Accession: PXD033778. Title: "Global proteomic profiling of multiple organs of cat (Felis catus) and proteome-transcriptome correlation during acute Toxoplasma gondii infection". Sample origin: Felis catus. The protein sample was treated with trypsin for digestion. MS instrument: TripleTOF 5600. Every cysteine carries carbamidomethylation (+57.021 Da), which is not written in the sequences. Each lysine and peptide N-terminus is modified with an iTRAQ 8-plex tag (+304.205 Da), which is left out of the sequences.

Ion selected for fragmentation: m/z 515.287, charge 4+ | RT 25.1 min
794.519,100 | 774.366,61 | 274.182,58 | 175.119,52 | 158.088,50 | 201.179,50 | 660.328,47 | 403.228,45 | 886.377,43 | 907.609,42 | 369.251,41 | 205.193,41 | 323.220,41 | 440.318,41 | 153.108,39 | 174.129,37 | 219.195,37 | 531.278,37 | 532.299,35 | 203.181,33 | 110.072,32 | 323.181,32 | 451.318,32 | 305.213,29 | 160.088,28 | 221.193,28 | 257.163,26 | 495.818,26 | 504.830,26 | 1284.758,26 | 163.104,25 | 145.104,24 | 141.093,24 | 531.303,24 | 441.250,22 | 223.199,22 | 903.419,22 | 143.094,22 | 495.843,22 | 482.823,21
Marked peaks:
* 175.119 = y1
* 274.182 = y2
* 403.228 = y3
* 531.278 = y4
* 660.328 = y5
* 774.366 = y6
* 903.419 = y7
* 369.251 = b1(2+)
* 794.519 = b2
* 907.609 = b3
* 504.830 = b4(2+)
* 1284.758 = b6
* 158.088 = y1-NH3
* 257.163 = y2-NH3
* 886.377 = y7-NH3
* 495.818 = b4-H2O(2+)
Assignment: KGITFENEQEVR 0.99
Molecular formula: C76[13C]14H148N24[15N]2O28; Calculated mass: 2057.1367 Da; Explained intensity: 49%; Bond coverage: 11 of 11; From protein: Wolframin ER transmembrane glycoprotein (WFS1, A0ABI7Y786); Taxon: Felis catus; Measured neutral mass: 2057.119 Da; Order not fixed by the main ion series: none